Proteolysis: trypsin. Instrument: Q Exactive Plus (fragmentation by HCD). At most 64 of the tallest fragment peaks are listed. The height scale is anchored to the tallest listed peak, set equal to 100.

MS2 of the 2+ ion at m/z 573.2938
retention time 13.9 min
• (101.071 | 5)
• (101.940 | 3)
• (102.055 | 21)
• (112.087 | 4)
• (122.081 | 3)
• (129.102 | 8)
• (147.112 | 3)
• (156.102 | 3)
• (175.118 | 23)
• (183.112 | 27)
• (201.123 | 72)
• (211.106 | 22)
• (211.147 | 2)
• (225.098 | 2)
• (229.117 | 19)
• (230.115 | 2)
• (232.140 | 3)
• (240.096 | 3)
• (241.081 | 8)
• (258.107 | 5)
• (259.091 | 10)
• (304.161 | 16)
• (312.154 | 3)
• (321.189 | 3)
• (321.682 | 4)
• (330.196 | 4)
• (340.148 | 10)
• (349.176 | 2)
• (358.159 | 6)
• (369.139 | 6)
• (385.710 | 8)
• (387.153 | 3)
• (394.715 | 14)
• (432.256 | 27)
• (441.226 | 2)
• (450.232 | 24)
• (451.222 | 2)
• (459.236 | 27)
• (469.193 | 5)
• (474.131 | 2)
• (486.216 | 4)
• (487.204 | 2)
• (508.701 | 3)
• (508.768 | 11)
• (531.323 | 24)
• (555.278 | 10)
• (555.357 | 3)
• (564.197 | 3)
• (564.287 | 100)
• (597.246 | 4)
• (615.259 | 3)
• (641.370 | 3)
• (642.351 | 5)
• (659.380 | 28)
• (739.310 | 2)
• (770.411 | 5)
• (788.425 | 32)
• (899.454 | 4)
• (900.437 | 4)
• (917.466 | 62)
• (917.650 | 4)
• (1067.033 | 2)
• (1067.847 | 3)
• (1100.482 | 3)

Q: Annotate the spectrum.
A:
| m/z | ion |
|---|---|
| 564.287 | precursor-H2O^2 |
| 201.123 | a2 |
| 917.466 | y7 |
| 788.425 | y6 |
| 659.380 | y5 |
| 432.256 | y3 |
| 459.236 | y7^2 |
| 531.323 | y4 |
| 450.232 | y7-H2O^2 |
| 175.118 | y1 |
| 211.106 | b2-H2O |
| 102.055 | a1 |
| 229.117 | b2 |
| 304.161 | y2 |
| 394.715 | y6^2 |
| 508.768 | y8^2 |
| 259.091 | internal EE |
| 340.148 | b3-H2O |
| 241.081 | internal EE-H2O |
| 385.710 | y6-H2O^2 |
| 369.139 | internal EEQ-H2O |
| 358.159 | b3 |
| 101.071 | imm Q |
| 642.351 | y5-NH3 |
| 770.411 | y6-H2O |
| 258.107 | internal EQ |
| 469.193 | b4-H2O |
| 486.216 | internal VEEQ |
| 900.437 | y7-NH3 |
| 899.454 | y7-H2O |
| 321.682 | y5-NH3^2 |
| 597.246 | b5-H2O |
| 330.196 | y5^2 |
| 112.087 | imm R-NH3 |
| 387.153 | internal EEQ |
| 321.189 | y5-H2O^2 |
| 641.370 | y5-H2O |
| 240.096 | internal EQ-H2O |
| 615.259 | b5 |
| 487.204 | b4 |
| 230.115 | internal EQ-CO |

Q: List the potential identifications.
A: EVEEQVKER [99%]

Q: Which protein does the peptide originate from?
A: proline--tRNA ligase (AXG93_4448s1320, A0A176VDQ2), residues 488 to 496.

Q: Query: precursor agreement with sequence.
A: Calc. m/z 573.2935, error +0.6 ppm.

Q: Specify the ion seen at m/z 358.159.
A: That peak, m/z 358.159, is b3: the first 3 residues (EVE), charge 1+.